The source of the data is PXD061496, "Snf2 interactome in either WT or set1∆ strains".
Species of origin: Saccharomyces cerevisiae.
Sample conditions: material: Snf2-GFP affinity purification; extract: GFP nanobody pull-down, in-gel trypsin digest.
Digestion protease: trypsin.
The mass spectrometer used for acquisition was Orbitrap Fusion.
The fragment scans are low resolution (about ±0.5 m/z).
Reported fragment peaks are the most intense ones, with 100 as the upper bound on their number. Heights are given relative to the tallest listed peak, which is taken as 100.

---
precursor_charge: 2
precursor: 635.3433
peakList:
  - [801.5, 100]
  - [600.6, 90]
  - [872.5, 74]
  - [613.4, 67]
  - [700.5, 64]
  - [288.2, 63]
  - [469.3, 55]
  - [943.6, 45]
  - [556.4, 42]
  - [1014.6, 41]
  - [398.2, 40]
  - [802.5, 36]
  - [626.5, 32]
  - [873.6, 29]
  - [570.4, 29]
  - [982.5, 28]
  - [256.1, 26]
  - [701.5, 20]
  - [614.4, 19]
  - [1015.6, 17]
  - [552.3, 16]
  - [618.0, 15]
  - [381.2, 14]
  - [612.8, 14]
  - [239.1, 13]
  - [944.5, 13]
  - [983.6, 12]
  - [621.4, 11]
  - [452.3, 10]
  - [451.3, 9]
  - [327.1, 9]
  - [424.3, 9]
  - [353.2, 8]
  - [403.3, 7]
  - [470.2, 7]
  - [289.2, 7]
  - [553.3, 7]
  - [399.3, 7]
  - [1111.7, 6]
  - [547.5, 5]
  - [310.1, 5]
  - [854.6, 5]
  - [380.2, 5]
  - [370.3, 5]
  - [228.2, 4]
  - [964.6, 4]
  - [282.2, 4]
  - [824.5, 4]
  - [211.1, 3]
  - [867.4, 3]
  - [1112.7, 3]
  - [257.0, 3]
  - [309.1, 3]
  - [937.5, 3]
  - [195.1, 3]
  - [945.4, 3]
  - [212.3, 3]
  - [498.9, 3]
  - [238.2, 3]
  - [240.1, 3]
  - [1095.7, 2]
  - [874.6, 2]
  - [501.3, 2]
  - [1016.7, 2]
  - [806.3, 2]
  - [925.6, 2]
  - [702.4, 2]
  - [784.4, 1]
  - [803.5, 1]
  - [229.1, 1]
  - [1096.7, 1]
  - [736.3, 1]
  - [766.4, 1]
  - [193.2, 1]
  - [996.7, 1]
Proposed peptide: (+57.02)-TPAAATSPIDIR - leaning, 65%
What each peak is:
a2+: 228.2
b2-H2O+: 238.2
b2-NH3+: 239.1
b2+: 256.1
y2+: 288.2
b3-H2O+: 309.1
b3+: 327.1
a4+: 370.3
b4-H2O+: 380.2
b4+: 398.2
b4+ M+1: 399.3
y3+: 403.3
b5-H2O+: 451.3
b5-NH3+: 452.3
b5+: 469.3
b5+ M+1: 470.2
b6-H2O+: 552.3
b6-H2O+ M+1: 553.3
y11++: 556.4
b6+: 570.4
y5+: 613.4
y5+ M+1: 614.4
parent-H2O++: 626.5
y6+: 700.5
y6+ M+1: 701.5
y7+: 801.5
y7+ M+1: 802.5
y8-H2O+: 854.6
b9+: 867.4
y8+: 872.5
y8+ M+1: 873.6
y9-H2O+: 925.6
y9+: 943.6
y9+ M+1: 944.5
b10-H2O+: 964.6
b10+: 982.5
b10+ M+1: 983.6
y10+: 1014.6
y10+ M+1: 1015.6
b11+: 1095.7
b11+ M+1: 1096.7
y11+: 1111.7
y11+ M+1: 1112.7